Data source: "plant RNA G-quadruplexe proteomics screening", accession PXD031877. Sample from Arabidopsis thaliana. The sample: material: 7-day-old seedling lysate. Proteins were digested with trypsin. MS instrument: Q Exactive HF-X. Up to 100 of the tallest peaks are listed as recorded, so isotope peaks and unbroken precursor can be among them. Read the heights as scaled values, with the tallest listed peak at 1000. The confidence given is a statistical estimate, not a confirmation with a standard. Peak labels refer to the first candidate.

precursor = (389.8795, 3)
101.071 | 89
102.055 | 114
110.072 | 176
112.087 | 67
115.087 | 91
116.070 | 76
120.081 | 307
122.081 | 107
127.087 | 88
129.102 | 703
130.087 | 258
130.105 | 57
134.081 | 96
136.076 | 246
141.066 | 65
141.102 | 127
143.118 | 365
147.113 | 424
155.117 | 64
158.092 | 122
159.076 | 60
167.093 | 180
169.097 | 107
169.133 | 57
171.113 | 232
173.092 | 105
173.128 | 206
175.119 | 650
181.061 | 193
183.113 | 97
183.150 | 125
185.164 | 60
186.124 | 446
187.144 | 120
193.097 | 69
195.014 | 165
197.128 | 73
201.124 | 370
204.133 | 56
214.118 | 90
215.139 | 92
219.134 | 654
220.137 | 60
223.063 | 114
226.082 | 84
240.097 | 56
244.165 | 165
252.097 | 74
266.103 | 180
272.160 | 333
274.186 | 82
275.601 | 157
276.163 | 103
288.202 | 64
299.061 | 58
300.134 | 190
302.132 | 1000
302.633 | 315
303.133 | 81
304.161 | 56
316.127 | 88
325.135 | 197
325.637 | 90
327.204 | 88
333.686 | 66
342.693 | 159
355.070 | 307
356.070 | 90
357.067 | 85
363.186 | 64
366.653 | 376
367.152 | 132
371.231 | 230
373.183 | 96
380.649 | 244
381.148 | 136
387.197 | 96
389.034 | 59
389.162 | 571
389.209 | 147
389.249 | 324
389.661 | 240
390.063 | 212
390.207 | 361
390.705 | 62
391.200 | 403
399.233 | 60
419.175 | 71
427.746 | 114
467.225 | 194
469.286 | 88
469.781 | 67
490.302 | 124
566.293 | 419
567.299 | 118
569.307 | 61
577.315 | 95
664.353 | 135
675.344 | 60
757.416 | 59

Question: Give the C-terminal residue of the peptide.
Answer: Arginine, R.

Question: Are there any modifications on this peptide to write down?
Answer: Yes, it carries carbamidomethylation on H6.

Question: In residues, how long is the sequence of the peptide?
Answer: A total of 10 residues.

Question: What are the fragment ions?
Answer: a1 101.071; H immonium 110.072; R-NH3 immonium 112.087; y1-NH3 158.092; y1 175.119; y3-H2O^2 186.124; b2-NH3 226.082; y2 288.202; y5-H2O^2 333.686; y5^2 342.693; y6^2 399.233; y7^2 427.746; b5-NH3 467.225; y4 490.302

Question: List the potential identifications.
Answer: QNAGIH(cam)TTIR
Probability: 90%
Next best: none